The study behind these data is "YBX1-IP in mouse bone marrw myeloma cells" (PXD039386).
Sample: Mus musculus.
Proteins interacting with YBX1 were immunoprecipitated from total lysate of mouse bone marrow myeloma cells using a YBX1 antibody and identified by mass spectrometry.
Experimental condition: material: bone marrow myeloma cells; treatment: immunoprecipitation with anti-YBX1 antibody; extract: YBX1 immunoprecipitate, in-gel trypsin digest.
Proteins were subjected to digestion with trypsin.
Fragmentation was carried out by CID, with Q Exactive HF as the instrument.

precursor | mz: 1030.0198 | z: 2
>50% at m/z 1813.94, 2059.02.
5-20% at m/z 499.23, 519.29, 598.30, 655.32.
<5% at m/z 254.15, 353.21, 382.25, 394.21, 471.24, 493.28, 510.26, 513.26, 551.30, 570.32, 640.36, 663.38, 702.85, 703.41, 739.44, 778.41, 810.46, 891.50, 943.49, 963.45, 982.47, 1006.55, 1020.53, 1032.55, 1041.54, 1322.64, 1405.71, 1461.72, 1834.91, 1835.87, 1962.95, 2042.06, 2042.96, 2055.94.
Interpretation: C[Propionamide]APGVVGPTEADIDFDIIR
Match confidence: possible
Annotation: 499.23 b5 | 598.30 b6 | 655.32 b7 | 663.38 y5 | 702.85 y12^2 | 778.41 y6 | 891.50 y7 | 982.47 b10 | 1461.72 y13 | 1813.94 y17 | 2059.02 precursor